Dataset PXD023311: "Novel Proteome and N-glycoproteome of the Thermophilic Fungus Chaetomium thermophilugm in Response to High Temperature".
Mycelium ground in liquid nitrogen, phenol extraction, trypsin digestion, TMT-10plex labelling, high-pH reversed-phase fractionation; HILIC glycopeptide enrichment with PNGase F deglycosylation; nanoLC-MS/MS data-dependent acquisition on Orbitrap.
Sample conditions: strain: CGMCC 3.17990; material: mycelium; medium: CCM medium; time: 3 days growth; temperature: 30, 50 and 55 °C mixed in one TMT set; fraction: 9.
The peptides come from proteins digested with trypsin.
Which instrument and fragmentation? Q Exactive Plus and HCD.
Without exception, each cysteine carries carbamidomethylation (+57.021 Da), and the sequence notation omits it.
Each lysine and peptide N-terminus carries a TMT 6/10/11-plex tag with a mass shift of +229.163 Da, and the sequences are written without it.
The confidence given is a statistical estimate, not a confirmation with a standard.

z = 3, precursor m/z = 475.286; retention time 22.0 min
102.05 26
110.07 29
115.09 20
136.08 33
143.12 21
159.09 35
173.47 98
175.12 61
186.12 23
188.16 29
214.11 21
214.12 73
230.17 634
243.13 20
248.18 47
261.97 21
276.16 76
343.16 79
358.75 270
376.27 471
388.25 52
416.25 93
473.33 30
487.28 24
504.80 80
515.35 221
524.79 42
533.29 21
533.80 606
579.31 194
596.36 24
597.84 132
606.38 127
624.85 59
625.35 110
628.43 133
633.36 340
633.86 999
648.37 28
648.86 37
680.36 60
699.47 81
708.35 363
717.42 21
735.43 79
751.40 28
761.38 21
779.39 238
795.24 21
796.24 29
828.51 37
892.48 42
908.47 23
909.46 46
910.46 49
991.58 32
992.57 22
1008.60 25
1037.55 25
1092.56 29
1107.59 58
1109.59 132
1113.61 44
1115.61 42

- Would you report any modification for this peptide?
  Negative.

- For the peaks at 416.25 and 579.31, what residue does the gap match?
  Gap 163.06: tyrosine (Y), residue mass 163.06.

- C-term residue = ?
  Residue: lysine (K).

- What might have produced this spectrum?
  WYEALRK
Chance of being right: 0.99

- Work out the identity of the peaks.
  376.27 y1, 358.75 y4^2+, 1008.60 y6, 504.80 y6^2+, 416.25 b1, 579.31 b2, 708.35 b3, 779.39 b4, 892.48 b5, 524.79 b6^2+, 515.35 y2-NH3, 628.43 y3-NH3, 699.47 y4-NH3, 828.51 y5-NH3, 991.58 y6-NH3, 761.38 b4-H2O, 388.25 a1, 680.36 a3, 751.40 a4, 102.05 immonium E, 136.08 immonium Y, 159.09 immonium W, 230.17 tag ion